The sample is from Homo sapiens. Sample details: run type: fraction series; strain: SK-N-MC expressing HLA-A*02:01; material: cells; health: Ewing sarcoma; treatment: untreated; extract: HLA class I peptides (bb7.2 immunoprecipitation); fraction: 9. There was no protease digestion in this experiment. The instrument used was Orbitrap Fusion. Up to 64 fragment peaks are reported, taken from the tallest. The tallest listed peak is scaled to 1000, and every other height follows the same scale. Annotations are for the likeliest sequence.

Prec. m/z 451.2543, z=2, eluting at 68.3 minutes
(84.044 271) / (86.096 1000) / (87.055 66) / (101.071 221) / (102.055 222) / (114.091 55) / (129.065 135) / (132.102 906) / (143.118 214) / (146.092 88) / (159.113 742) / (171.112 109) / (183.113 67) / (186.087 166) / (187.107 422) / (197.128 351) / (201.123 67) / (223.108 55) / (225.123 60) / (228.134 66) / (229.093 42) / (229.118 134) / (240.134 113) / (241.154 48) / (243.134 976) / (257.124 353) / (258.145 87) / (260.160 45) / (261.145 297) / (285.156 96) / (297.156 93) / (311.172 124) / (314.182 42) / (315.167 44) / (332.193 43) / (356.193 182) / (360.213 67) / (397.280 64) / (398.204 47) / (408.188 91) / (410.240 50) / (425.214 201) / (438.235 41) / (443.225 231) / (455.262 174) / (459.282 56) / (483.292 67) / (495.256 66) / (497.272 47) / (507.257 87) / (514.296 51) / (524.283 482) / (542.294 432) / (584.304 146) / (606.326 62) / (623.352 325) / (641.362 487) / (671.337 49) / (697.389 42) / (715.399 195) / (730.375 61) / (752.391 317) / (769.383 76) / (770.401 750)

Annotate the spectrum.
y1 +L at 132.102; y2 +E at 261.145; y3 +V at 360.213; y4 +V at 459.282; y7 +AGQ at 715.399; b2 +SV at 187.107; b3 +A at 258.145; b4 +G at 315.167; b5 +Q at 443.225; b6 +V at 542.294; b7 +V at 641.362; b8 +E at 770.401; y1-H2O at 114.091; y2-H2O at 243.134; y7-H2O at 697.389; b3-H2O at 240.134; b4-H2O at 297.156; b5-H2O at 425.214; b6-H2O at 524.283; b7-H2O at 623.352; b8-H2O at 752.391; a2 at 159.113; a6 at 514.296; int(AG) at 129.065; int(VA-CO) at 143.118; int(VA) at 171.112; int(GQ) at 186.087; int(VE-CO) at 201.123; int(QV) at 228.134; int(VE) at 229.118; int(AGQ) at 257.124; int(GQV) at 285.156; int(VAGQ) at 356.193; imm. E-H2O at 84.044; imm. L/I at 86.096; imm. Q at 101.071; imm. E at 102.055

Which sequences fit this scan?
SVAGQVVEL
Confidence in the match: 0.99